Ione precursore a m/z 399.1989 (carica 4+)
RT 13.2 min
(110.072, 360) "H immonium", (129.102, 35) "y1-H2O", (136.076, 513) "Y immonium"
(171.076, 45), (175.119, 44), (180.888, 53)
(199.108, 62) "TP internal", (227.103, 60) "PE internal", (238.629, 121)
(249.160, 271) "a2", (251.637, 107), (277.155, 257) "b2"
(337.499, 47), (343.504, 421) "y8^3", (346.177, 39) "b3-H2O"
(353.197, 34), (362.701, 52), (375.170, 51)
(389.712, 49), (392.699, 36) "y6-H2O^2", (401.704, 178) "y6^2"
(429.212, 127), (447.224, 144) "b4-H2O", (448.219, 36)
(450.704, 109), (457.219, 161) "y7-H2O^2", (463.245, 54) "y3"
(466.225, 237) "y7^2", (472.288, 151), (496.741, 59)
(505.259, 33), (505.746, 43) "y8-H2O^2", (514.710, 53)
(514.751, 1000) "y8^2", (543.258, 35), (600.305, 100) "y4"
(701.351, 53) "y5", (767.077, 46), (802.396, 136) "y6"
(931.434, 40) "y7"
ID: YLSTTPETTHC(+57.02)RK, 99%
Theoretical neutral mass: 1592.7617 Da | Mass error: +3.0 ppm | Matched intensity: 77% | Source protein: Zinc finger and BTB domain-containing protein 20 (ZBTB20, Q9HC78) | Taxon: Homo sapiens | Precursor neutral mass: 1592.766 Da | Residues whose order the peaks leave open: Y1-L2, S3-T5, C11-K13

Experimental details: Origin (species): Homo sapiens. Sample conditions: strain: U2OS; material: cells; method: Q Exactive HF; fraction: F3. Enzymatic digestion was performed using trypsin. Frag. method: HCD.